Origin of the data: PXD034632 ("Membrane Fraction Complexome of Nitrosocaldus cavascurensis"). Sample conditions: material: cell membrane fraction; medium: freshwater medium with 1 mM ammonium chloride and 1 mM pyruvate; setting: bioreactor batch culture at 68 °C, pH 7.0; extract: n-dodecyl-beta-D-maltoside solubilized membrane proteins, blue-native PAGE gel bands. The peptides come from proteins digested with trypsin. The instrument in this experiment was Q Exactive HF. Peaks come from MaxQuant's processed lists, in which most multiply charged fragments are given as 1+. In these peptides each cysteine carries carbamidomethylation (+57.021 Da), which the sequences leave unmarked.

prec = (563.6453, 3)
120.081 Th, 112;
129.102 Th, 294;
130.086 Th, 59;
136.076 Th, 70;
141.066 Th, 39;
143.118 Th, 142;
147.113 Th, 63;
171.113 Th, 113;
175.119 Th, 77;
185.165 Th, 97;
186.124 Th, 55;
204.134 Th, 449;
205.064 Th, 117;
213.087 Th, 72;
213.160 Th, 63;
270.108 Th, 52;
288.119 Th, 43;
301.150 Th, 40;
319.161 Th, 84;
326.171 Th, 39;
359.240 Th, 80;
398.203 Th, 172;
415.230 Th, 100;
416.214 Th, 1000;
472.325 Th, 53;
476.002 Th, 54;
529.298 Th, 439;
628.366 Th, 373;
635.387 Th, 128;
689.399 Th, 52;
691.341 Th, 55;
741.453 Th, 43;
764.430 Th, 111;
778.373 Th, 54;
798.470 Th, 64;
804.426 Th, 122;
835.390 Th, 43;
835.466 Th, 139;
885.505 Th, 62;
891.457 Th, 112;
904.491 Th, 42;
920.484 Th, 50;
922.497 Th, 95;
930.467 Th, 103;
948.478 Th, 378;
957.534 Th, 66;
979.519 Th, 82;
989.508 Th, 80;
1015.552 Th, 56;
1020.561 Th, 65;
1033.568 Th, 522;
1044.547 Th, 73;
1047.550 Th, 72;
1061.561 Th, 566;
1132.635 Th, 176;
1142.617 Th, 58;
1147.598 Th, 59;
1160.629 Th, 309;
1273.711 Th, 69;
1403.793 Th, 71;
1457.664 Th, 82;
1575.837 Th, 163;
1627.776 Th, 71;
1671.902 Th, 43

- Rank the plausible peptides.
  LGDKKFDSGLVLPN[+0.9840]GK
Certainty: 99%

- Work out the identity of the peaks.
  - 120.08: imm(F)
- 129.10: y1-H2O
- 130.09: y1-NH3
- 143.12: a2
- 147.11: y1
- 171.11: b2
- 185.17: int LV-CO
- 186.12: y2-H2O
- 204.13: y2
- 213.09: int PN[+0.9840]
- 213.16: int LV
- 270.11: int PN[+0.9840]G
- 301.15: y3-H2O
- 319.16: y3
- 326.17: int LPN[+0.9840]
- 398.20: y4-H2O
- 416.21: y4
- 529.30: y5
- 628.37: y6
- 689.40: b6
- 741.45: y7
- 798.47: y8
- 804.43: b7
- 885.51: y9
- 891.46: b8
- 920.48: a9
- 930.47: b9-H2O
- 948.48: b9
- 1033.57: a10
- 1061.56: b10
- 1132.64: a11
- 1142.62: b11-H2O
- 1147.60: y11
- 1160.63: b11
- 1273.71: b12
- 1403.79: y13
- 1575.84: y15